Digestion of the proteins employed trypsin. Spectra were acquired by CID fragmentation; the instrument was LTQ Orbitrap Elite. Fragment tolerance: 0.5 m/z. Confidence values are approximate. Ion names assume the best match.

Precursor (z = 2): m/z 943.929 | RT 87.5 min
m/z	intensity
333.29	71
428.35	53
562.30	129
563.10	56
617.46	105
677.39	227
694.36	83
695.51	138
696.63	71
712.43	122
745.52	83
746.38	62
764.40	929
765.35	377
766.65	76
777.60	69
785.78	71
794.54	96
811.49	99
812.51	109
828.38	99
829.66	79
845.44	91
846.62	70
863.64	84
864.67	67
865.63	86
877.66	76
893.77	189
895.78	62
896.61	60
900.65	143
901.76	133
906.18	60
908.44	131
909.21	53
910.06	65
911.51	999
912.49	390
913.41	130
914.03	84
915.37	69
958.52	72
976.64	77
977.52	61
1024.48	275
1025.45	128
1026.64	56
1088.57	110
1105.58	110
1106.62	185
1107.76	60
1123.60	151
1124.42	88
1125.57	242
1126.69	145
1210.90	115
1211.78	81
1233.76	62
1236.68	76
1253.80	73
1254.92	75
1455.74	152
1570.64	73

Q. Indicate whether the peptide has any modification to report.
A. No.

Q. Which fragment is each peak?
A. y3 = 333.29, y5 = 562.30, y6 = 677.39, y7 = 764.40, y8 = 911.51, y9 = 1024.48, y10 = 1125.57, y13 = 1455.74, b9 = 976.64, b10 = 1123.60, y11-NH3 = 1236.68, b6-NH3 = 617.46, b7-NH3 = 745.52, b8-H2O = 845.44, b9-H2O = 958.52, b10-H2O = 1105.58, b10-NH3 = 1106.62, y5 iso1 = 563.10, y7 iso1 = 765.35, y8 iso1 = 912.49, b9 iso1 = 977.52, y9 iso1 = 1025.45, b10-NH3 iso1 = 1107.76, b10 iso1 = 1124.42, y10 iso1 = 1126.69

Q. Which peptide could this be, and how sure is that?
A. GFLNSDQTLFSDNDGTR
Est. probability: 99%